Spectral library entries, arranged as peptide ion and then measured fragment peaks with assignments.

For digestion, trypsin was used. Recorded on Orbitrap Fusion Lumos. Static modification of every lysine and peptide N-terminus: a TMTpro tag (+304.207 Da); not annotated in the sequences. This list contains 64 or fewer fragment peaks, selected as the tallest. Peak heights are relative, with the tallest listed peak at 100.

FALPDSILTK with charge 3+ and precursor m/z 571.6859
173.128 2
185.092 2 internal-PD-CO
187.144 2 internal-LT-CO
213.087 14 internal-PD
215.139 2 internal-LT
226.822 11
230.170 2
233.179 1
272.123 4
276.688 1 y2++
282.088 1
282.108 24 internal-PDS-H2O
300.118 15 internal-PDS
305.214 4 whole tag
349.187 1
367.197 4
367.232 1
385.207 3
388.288 2
395.192 2
424.289 2 a1+
430.242 2
450.316 2
451.320 33 y1+
452.283 10 b1+
468.261 1
495.326 2 a2+
498.293 1
522.318 2
523.320 42 b2+
532.341 5
534.355 2 y2-H2O+
548.372 2
551.365 2
552.367 65 y2+
562.353 4
603.377 2
608.408 8 a3+
618.377 2
635.400 5
636.404 100 b3+
645.423 5
647.442 7 y3-H2O+
665.452 27 y3+
702.444 2
703.432 3
731.464 3
778.537 2 y4+
848.483 13 b5+
865.572 1 y5+
907.522 3 a6+
916.508 1
917.389 1
917.504 24 b6-H2O+
935.514 26 b6+
1002.594 1
1020.606 1 a7+
1030.594 3 b7-H2O+
1048.599 3 b7+
1155.875 1
P(correct): 99%

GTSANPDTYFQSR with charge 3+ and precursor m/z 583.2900
136.075 38 imm(Y)
185.092 11 internal-PD-CO
213.086 35 internal-PD
226.822 23
230.170 7
237.123 5
257.651 12
262.151 10 y2+
276.133 9 internal-FQ
293.077 6
296.123 13 internal-PDT-H2O
305.214 19 whole tag
314.134 17 internal-PDT
323.226 9
331.196 6
355.172 5
362.235 11 b1+
371.713 17
373.182 9 y3-NH3+
388.287 12
390.209 23 y3+
419.255 8
428.255 6
431.192 7
434.257 11
435.289 5 a2+
445.273 9 b2-H2O+
451.321 19
463.283 29 b2+
498.232 16 y8-H2O++
507.238 14 y8++
522.320 12 a3+
532.304 43 b3-H2O+
537.277 81 y4+
550.315 78 b3+
562.315 48
580.362 9
593.357 25 a4+
603.340 12 b4-H2O+
620.354 5
621.352 84 b4+
628.366 6
628.874 14
638.378 12
661.384 24
690.372 12
695.390 9
700.339 52 y5+
707.400 14 a5+
710.400 10
732.422 26
735.394 76 b5+
736.388 16
757.362 6
791.933 9
793.969 9
801.387 100 y6+
824.433 7
895.479 7
898.404 20 y7-H2O+
916.413 65 y7+
995.455 15 y8-H2O+
1013.467 64 y8+
1031.505 5
P(correct): 99%

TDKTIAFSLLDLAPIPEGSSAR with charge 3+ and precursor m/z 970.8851
175.119 5 y1+
183.148 4
226.819 37
226.834 4
230.170 4
233.180 3
305.214 4 whole tag
352.172 5 y7++
406.263 4 b1+
477.240 24 y5+
477.297 3 b3++
521.289 12 b2+
527.823 17 b4++
570.369 8
580.791 3
581.292 4 internal-PIPEGS
584.364 32 b5++
605.887 4
619.882 40 b6++
643.304 8
679.419 6
679.921 6
686.309 9 y7-NH3+
693.419 31 b7++
703.336 47 y7+
727.929 26 b8-H2O++
736.934 59 b8++
784.469 26 b9-H2O++
793.473 36 b9++
816.418 4 y8+
850.017 21 b10++
895.460 3 y9-H2O+
899.024 4 b11-NH3++
907.531 99 b11++
913.471 100 y9+
964.572 20
984.508 41 y10+
1000.094 16
1007.589 4
1078.624 3
1081.635 3
1097.592 41 y11+
1097.732 4
1196.187 7
1212.615 29 y12+
1224.695 3
1225.692 4
1238.755 4 b6+
1253.684 3
1325.696 21 y13+
1375.246 9
1375.759 27
1377.764 12
1379.252 10
1438.782 5 y14+
1525.823 8 y15+
1526.819 9 y15+ 13C
1652.914 5
1659.931 3
1672.899 5 y16+
1743.929 6 y17+
1767.007 3
1858.005 3
2981.563 9
P(correct): 99%

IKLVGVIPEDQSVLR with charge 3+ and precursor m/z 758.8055
175.118 13 y1+
226.817 20
226.832 4
230.170 10
233.179 10
299.060 5
305.214 12 whole tag
342.129 5 internal-PED
388.287 5
390.303 9 a1+
418.298 20 b1+
425.803 21 b2++
451.320 6
468.347 13
470.187 5 internal-PEDQ
472.245 5 y8++
482.345 37 b3++
517.881 6
518.382 6
531.879 34 b4++
560.390 38 b5++
595.927 19
602.360 60 y5+
609.423 6
609.924 67 b6++
652.469 6
666.466 48 b7++
690.463 6
717.388 17 y6+
737.781 8
753.137 6
802.550 5
803.548 5
837.026 6 b10++
846.427 5 y7+
901.618 5
902.609 7
905.622 9
926.460 5 y8-NH3+
929.060 8 y14++
929.559 19
943.482 83 y8+
986.098 7
1056.564 24 y9+
1057.138 28
1057.640 100
1059.639 73
1156.647 6
1170.792 4
1171.785 8
1174.794 5
1212.654 41 y11+
1218.838 6 b6+
1311.722 17 y12+
1312.725 18 y12+ 13C
1331.925 4 b7+
1424.807 11 y13+
1425.817 12 y13+ 13C
1696.982 5
1952.137 10
1953.138 19
1960.138 9
1961.144 18
1965.168 6
P(correct): 99%